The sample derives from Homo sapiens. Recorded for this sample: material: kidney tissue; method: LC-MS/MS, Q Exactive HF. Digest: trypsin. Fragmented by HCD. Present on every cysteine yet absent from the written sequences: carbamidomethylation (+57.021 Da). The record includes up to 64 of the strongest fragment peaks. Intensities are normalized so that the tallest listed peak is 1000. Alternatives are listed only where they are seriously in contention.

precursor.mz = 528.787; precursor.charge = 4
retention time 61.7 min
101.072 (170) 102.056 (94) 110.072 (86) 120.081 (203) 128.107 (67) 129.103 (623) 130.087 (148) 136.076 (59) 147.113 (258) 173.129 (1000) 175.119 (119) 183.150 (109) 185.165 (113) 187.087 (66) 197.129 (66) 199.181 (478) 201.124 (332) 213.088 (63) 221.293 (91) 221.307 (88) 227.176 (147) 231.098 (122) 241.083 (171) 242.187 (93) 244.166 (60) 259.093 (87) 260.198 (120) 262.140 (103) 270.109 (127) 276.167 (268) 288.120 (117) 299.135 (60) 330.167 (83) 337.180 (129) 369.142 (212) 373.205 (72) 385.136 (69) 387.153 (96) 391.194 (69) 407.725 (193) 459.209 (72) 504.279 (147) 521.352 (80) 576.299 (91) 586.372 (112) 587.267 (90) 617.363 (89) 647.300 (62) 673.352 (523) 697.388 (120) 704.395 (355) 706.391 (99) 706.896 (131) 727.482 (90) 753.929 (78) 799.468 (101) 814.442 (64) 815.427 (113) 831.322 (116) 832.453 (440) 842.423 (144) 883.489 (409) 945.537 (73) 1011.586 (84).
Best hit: SIEEQLGTEIKPIPSNIDK as its M+1 isotope (0.90)
Mods: none; Chemical formula: C92H155N23O33; Source protein: Probable ATP-dependent RNA helicase DDX6 (DDX6, P26196); Residues: 448-466; Measured neutral mass: 2111.119 Da (M+1 peak); Residues the ladder does not order: S1-I2, G7-I10, P12-I13, S15-I17
Peak annotations:
a2: 173.13
y1-H2O: 129.10
y6: 673.35
y8: 883.49
b2: 201.12
y1: 147.11
internal EEQ-H2O: 369.14
Imm-Q: 101.07
y1-NH3: 130.09
y13++ isotope: 706.90
y6++: 337.18
internal GTE-H2O: 270.11
y13-H2O++: 697.39
internal GTE: 288.12
y2: 262.14
y13++: 706.39
internal EEQ: 387.15
Imm-E: 102.06
y5: 576.30
b5: 587.27
y9: 1011.59
b3: 330.17
y14-H2O++: 753.93
b4: 459.21
internal PSN: 299.14